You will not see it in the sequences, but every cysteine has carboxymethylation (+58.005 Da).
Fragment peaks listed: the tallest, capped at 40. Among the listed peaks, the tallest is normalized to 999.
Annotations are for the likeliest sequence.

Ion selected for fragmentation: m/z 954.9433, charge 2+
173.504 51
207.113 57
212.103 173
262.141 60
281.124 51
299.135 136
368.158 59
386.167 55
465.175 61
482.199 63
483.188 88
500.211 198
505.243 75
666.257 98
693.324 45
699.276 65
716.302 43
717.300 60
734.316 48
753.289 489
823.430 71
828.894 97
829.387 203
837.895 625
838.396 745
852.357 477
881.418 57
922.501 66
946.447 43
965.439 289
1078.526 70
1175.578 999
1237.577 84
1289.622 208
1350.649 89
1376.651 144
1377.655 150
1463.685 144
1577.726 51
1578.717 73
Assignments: 207.113 [a2] | 212.103 [int(PN)] | 262.141 [y2] | 281.124 [int(SPN-H2O)] | 299.135 [int(SPN)] | 386.167 [int(SPNS)] | 500.211 [int(PNSSN)] | 505.243 [y4] | 666.257 [y5] | 716.302 [b7-H2O] | 734.316 [b7] | 753.289 [y6] | 828.894 [y15-H2O(2+)] | 829.387 [y15-NH3(2+)] | 837.895 [y15(2+)] | 838.396 [y15(2+) M+1] | 852.357 [y7] | 881.418 [y16(2+)] | 965.439 [y8] | 1078.526 [y9] | 1175.578 [y10] | 1289.622 [y11] | 1376.651 [y12] | 1377.655 [y12 M+1] | 1463.685 [y13] | 1577.726 [y14] | 1578.717 [y14 M+1]
Match: FSPNSSNPIIVSCGWDK
Estimated confidence: 0.99
Molecular formula: C84H125N21O28S
Theoretical neutral mass: 1907.8724 Da
Error: -0.2 ppm
Intensity explained: 87%
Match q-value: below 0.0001
Organism: Sus scrofa
Observed mass: 1907.872 Da
Stretches of unproven order: G14-W15, D16-K17

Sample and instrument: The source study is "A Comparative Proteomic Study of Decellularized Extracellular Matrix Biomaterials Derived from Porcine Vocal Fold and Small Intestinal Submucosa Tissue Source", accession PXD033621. Sampled organism(s): Sus scrofa. Recorded for this sample: material: vocal fold; treatment: decellularized. The protein sample was treated with trypsin for digestion. What were the spectra measured on? Orbitrap Fusion.